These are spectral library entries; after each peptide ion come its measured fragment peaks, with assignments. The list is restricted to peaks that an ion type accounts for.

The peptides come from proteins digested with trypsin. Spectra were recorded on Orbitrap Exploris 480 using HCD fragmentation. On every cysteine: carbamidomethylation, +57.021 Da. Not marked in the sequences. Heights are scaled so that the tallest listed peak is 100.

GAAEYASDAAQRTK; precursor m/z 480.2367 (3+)
1) ion at 947.485, 17 [y(9)]
2) ion at 876.455, 34 [y(8)]
3) ion at 789.433, 14 [y(7)]
4) ion at 674.399, 20 [y(6)]
5) ion at 655.821, 66 [y(12)²⁺]
6) ion at 620.301, 44 [y(11)²⁺]
7) ion at 611.296, 22 [y(11)-H2O²⁺]
8) ion at 603.362, 16 [y(5)]
9) ion at 555.782, 100 [y(10)²⁺]
10) ion at 532.323, 10 [y(4)]
11) ion at 474.249, 47 [y(9)²⁺]
12) ion at 438.731, 25 [y(8)²⁺]
13) ion at 395.216, 7 [y(7)²⁺]
14) ion at 235.110, 9 [YA internal]
15) ion at 207.114, 11 [YA-CO internal]
16) ion at 201.088, 31 [AE internal]
17) ion at 200.103, 23 [b(3)]
18) ion at 173.093, 21 [AE-CO internal]
19) ion at 159.078, 7 [AS internal]
20) ion at 147.113, 21 [y(1)]
21) ion at 136.076, 45 [Y immonium]
22) ion at 130.087, 14 [y(1)-NH3]
23) ion at 129.103, 91 [y(1)-H2O]
24) ion at 129.066, 76 [b(2)]
25) ion at 102.055, 53 [E immonium]
26) ion at 101.071, 82 [a(2)]
ID confidence: 99%

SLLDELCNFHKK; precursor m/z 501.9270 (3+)
1) ion at 946.495, 8 [y(7)]
2) ion at 833.412, 15 [y(6)]
3) ion at 673.384, 6 [y(5)]
4) ion at 652.327, 45 [y(10)²⁺]
5) ion at 595.785, 28 [y(9)²⁺]
6) ion at 538.269, 11 [y(8)²⁺]
7) ion at 529.265, 12 [y(8)-H2O²⁺]
8) ion at 358.163, 11 [LDE internal]
9) ion at 275.208, 7 [y(2)]
10) ion at 201.124, 32 [b(2)]
11) ion at 198.124, 18 [y(3)-NH3²⁺]
12) ion at 173.129, 100 [a(2)]
13) ion at 147.113, 14 [y(1)]
14) ion at 130.087, 9 [y(1)-NH3]
15) ion at 129.103, 45 [y(1)-H2O]
16) ion at 120.081, 38 [F immonium]
17) ion at 110.072, 20 [H immonium]
18) ion at 102.055, 21 [E immonium]
ID confidence: 99%

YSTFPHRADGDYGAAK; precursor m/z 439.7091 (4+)
1) ion at 702.837, 16 [y(13)²⁺]
2) ion at 629.303, 50 [y(12)²⁺]
3) ion at 624.276, 4 [b(11)²⁺]
4) ion at 620.301, 3 [y(12)-H2O²⁺]
5) ion at 580.772, 10 [y(11)²⁺]
6) ion at 531.923, 4 [y(15)³⁺+i]
7) ion at 531.586, 3 [y(15)³⁺]
8) ion at 509.275, 7 [y(5)]
9) ion at 468.894, 5 [y(13)³⁺]
10) ion at 419.870, 14 [y(12)³⁺]
11) ion at 346.209, 7 [y(4)]
12) ion at 223.109, 6 [a(2)]
13) ion at 218.151, 8 [y(2)]
14) ion at 189.087, 8 [ST internal]
15) ion at 161.093, 6 [ST-CO internal]
16) ion at 147.113, 17 [y(1)]
17) ion at 145.097, 8 [y(3)²⁺]
18) ion at 143.082, 4 [AA internal]
19) ion at 136.076, 100 [Y immonium]
20) ion at 130.087, 8 [y(1)-NH3]
21) ion at 129.114, 3 [R immonium]
22) ion at 129.102, 52 [y(1)-H2O]
23) ion at 129.066, 3 [GA internal]
24) ion at 120.081, 42 [F immonium]
25) ion at 110.072, 7 [H immonium]
26) ion at 101.071, 6 [GA-CO internal]
ID confidence: 99%

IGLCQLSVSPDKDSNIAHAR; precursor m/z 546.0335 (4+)
1) ion at 949.464, 18 [y(17)²⁺]
2) ion at 883.440, 17 [y(8)]
3) ion at 869.446, 20 [y(16)²⁺]
4) ion at 864.435, 15 [b(16)²⁺]
5) ion at 860.932, 13 [y(16)-NH3²⁺]
6) ion at 805.420, 43 [y(15)²⁺]
7) ion at 768.412, 19 [y(7)]
8) ion at 748.878, 76 [y(14)²⁺]
9) ion at 739.877, 26 [y(14)-H2O²⁺]
10) ion at 705.361, 42 [y(13)²⁺]
11) ion at 655.827, 100 [y(12)²⁺]
12) ion at 633.314, 26 [y(17)³⁺]
13) ion at 612.311, 98 [y(11)²⁺]
14) ion at 572.287, 24 [b(5)]
15) ion at 506.274, 15 [y(9)²⁺]
16) ion at 454.253, 42 [y(4)]
17) ion at 437.555, 18 [y(12)³⁺]
18) ion at 408.542, 19 [y(11)³⁺]
19) ion at 383.216, 28 [y(3)]
20) ion at 289.096, 27 [CQ internal]
21) ion at 242.150, 16 [QL internal]
22) ion at 201.124, 25 [LS internal]
23) ion at 175.120, 33 [y(1)]
24) ion at 171.113, 27 [b(2)]
25) ion at 143.118, 37 [a(2)]
26) ion at 133.043, 34 [C(cam) immonium]
27) ion at 110.072, 20 [H immonium]
28) ion at 101.071, 19 [Q immonium]
ID confidence: 99%